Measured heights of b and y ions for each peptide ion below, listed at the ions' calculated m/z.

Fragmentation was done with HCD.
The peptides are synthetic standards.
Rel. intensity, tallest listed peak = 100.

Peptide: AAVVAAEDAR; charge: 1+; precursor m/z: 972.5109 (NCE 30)
175.119	19	y_1
242.150	13	b_3
246.156	100	y_2
341.218	9	b_4
361.183	13	y_3
412.255	12	b_5
483.293	9	b_6
490.226	2	y_4
561.263	3	y_5
612.335	3	b_7
632.300	2	y_6
727.362	4	b_8
731.368	2	y_7
798.399	1	b_9

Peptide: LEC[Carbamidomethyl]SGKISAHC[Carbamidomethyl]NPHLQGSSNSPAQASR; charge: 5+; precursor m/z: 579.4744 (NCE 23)
175.119	3	y_1
231.127	7	y_4²⁺
243.134	7	b_2
262.151	9	y_2
315.172	89	y_6²⁺
333.188	37	y_3
358.688	10	y_7²⁺
403.165	2	b_3
461.247	81	y_4
531.252	1	y_11²⁺
532.284	39	y_5
542.266	2	b_10²⁺
611.623	1	b_16³⁺
622.282	2	b_11²⁺
629.337	54	y_6
659.640	4	b_18³⁺
675.313	4	b_6
679.303	3	b_12²⁺
688.651	11	b_19³⁺
716.369	3	y_7
726.665	70	b_20³⁺
740.351	2	y_21³⁺
755.676	100	b_21³⁺
788.027	2	b_22³⁺
796.359	4	b_14²⁺
811.706	6	b_23³⁺
852.901	2	b_15²⁺
916.930	2	b_16²⁺
917.444	2	y_9
988.957	1	b_18²⁺
1032.473	1	b_19²⁺
1089.494	3	b_20²⁺

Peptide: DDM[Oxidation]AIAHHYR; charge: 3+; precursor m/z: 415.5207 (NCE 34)
175.119	39	y_1
231.061	22	b_2
238.124	75	y_3²⁺
306.654	63	y_4²⁺
338.182	56	y_2
342.172	76	y_5²⁺
378.097	16	b_3
398.714	48	y_6²⁺
434.233	70	y_7²⁺
449.134	4	b_4
475.241	100	y_3
507.751	15	y_8²⁺
565.264	3	y_9²⁺
612.300	42	y_4
683.337	73	y_5
796.421	16	y_6
867.458	6	y_7

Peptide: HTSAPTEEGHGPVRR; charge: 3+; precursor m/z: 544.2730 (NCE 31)
175.119	9	y_1
239.114	28	b_2
389.725	16	y_7²⁺
454.246	12	y_8²⁺
617.818	21	y_11²⁺
653.337	12	y_12²⁺
696.853	100	y_13²⁺
728.850	7	b_14²⁺
747.376	93	y_14²⁺